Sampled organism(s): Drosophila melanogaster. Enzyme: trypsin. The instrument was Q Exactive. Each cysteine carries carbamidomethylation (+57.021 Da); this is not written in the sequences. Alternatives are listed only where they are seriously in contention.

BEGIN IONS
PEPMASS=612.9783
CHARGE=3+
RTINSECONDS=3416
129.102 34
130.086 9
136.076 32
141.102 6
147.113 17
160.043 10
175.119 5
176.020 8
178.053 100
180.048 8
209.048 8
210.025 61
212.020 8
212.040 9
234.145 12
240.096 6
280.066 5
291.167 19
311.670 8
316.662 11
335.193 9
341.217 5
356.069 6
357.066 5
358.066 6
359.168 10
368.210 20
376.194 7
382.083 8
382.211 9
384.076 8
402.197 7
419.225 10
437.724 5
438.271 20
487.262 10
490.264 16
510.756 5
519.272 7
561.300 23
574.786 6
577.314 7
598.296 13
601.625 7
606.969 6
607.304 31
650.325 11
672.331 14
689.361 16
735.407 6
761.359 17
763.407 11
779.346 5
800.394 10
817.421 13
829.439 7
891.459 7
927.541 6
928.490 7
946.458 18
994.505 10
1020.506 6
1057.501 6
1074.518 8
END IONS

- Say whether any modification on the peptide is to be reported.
  No, there is none to report.

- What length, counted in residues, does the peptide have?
  A total of 16 residues.

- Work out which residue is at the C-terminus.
  That is lysine (K).

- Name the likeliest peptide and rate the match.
  RSDKYLQEQQAAQGSK, 99%

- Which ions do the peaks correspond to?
  147.113  y1
234.145  y2
291.167  y3
419.225  y4
490.264  y5
561.300  y6
689.361  y7
817.421  y8
946.458  y9
1074.518  y10
359.168  b3
487.262  b4
650.325  b5
763.407  b6
382.211  b6^2
891.459  b7
1020.506  b8
510.756  b8^2
574.786  b9^2
129.102  y1-H2O
130.086  y1-NH3
402.197  y4-NH3
672.331  y7-NH3
800.394  y8-NH3
1057.501  y10-NH3
316.662  b5-H2O^2
437.724  b7-NH3^2
606.969  parent-H2O^3
607.304  parent-NH3^3
136.076  imm Y

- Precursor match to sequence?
  Computed m/z 612.9781, giving +0.3 ppm error.

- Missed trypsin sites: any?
  Yes: after R1 and K4 (2 in all).

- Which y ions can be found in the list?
  y1, y2, y3, y4, y5, y6, y7, y8, y9 and y10.

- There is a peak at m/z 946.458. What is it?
  What appears at m/z 946.458 is y9, namely the last 9 residues (EQQAAQGSK), charge 1+.